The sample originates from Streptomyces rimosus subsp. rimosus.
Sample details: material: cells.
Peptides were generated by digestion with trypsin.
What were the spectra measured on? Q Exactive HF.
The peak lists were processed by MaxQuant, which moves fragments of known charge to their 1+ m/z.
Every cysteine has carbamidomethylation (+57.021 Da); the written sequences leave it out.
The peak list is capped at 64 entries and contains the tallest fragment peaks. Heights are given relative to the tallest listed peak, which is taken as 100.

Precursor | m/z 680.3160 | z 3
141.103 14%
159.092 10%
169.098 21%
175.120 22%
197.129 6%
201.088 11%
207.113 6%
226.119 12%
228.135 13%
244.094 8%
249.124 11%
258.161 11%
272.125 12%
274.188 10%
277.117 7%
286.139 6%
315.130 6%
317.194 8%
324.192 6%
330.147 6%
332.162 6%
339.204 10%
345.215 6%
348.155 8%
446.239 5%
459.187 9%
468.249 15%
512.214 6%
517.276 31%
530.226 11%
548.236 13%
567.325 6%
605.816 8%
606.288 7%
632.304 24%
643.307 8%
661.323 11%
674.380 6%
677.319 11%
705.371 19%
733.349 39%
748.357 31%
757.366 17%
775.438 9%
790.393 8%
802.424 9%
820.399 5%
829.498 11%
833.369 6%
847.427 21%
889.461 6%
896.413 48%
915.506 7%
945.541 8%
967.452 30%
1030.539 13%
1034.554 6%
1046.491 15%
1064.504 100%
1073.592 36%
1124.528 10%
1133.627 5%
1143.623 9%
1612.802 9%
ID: EFAEAIGDAAPAYTDAEAAR
Chance of being right: 99%
Mods: none; Formula: C88H131N23O33; Precursor mass error: -0.9 ppm; Bonds covered: 14 of 19; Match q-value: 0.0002; Protein's organism: Streptomyces rimosus
What each peak is: 141.103 (int. AP-CO), 169.098 (int. AP), 175.120 (y1), 201.088 (int. AE), 244.094 (int. GDA), 249.124 (a2), 272.125 (int. AEA), 277.117 (b2), 286.139 (int. IGD), 315.130 (int. GDAA), 317.194 (y3), 330.147 (b3-H2O), 332.162 (int. PAY), 348.155 (b3), 446.239 (y4), 459.187 (b4-H2O), 517.276 (y5), 530.226 (b5-H2O), 548.236 (b5), 632.304 (y6), 643.307 (b6-H2O), 661.323 (b6), 733.349 (y7), 833.369 (b8), 896.413 (y8), 967.452 (y9), 1046.491 (y10-H2O), 1064.504 (y10)